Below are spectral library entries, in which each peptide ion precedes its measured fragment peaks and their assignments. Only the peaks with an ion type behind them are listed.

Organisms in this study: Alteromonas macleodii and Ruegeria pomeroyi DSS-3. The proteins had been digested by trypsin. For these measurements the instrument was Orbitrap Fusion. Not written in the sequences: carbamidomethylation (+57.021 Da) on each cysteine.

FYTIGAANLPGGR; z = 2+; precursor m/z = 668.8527
155.08 4 internal PG
158.09 5 y1-NH3
171.11 5 internal IG
175.12 34 y1
183.15 10 internal LP-CO
187.14 21 internal TI-CO
197.13 6 internal TI-H2O
211.14 7 internal LP
215.14 7 internal TI
237.12 2 internal YT-CO
242.15 10 internal IGA
247.11 5 internal YT-H2O
265.12 6 internal YT
283.14 55 a2
311.14 35 b2
369.19 14 y4-NH3
386.21 41 y4
394.18 29 b3-H2O
412.19 21 b3
482.27 6 y5-NH3
499.30 9 y5
613.34 19 y6
684.38 20 y7
755.41 20 y8
812.44 100 y9
925.52 28 y10
1026.57 35 y11
Confidence: confident

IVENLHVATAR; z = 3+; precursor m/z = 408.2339
158.09 7 y1-NH3
175.12 27 y1
185.16 64 a2
209.14 11 internal HV-CO
213.16 12 b2
223.15 4 internal LH-CO
226.08 16 internal EN-H2O
237.13 11 internal HV
244.09 27 internal EN
246.16 6 y2
251.15 10 internal LH
327.69 49 y6 2+
330.18 4 y3-NH3
343.16 23 internal VEN
347.21 12 y3
357.18 4 internal ENL
365.19 4 internal NLH
384.23 10 y7 2+
400.23 4 y4-H2O
401.21 4 y4-NH3
418.24 82 y4
441.25 14 y8 2+
456.24 3 b4
494.23 10 internal ENLH
496.77 28 y9-H2O 2+
505.77 24 y9 2+
517.31 100 y5
555.31 21 y10 2+
637.34 5 y6-NH3
654.37 83 y6
767.45 15 y7
881.49 17 y8
Confidence: confident